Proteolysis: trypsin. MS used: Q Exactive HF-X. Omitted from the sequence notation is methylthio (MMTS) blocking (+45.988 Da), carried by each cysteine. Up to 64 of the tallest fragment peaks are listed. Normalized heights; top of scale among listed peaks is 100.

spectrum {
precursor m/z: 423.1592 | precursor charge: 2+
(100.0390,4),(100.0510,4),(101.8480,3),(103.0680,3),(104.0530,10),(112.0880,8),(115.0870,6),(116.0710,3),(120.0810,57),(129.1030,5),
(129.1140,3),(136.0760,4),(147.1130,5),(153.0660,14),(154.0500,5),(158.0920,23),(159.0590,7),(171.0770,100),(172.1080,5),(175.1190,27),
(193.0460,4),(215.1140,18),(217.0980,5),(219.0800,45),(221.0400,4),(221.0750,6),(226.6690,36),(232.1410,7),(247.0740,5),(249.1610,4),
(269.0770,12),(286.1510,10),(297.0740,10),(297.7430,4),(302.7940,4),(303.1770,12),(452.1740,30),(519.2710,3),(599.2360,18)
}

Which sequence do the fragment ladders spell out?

The precursor m/z of 423.1592 at charge 2+ translates to a neutral mass of 844.304 Da.

y series, reading in from the C-terminus, initial value water plus a proton (19.018):
y1 175.1190: +156.1012 = R
y2 232.1410: +57.0220 = G
y3 303.1770: +71.0360 = A
y4 452.1740: +148.9970 = C(+45.99)
y5 599.2360: +147.0620 = F
Gap from the last y ion to MH+: 246.08 = a gap that could be D + M

From these steps alone: <gap 246.08>FCAGR.

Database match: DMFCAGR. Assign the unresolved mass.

The gap of 246.08 is DM, calculated 246.067.
Peptide mass: 844.303 Da (calculated).

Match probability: 99%
Fragment annotation:
120.0810 imm. F
219.0800 a2
452.1740 y4
175.1190 y1
158.0920 y1-NH3
215.1140 y2-NH3
599.2360 y5
269.0770 int FC-CO
303.1770 y3
104.0530 imm. M
297.0740 int FC
286.1510 y3-NH3
112.0880 imm. R-NH3
232.1410 y2
247.0740 b2
193.0460 int CA-CO
221.0400 int CA
129.1140 imm. R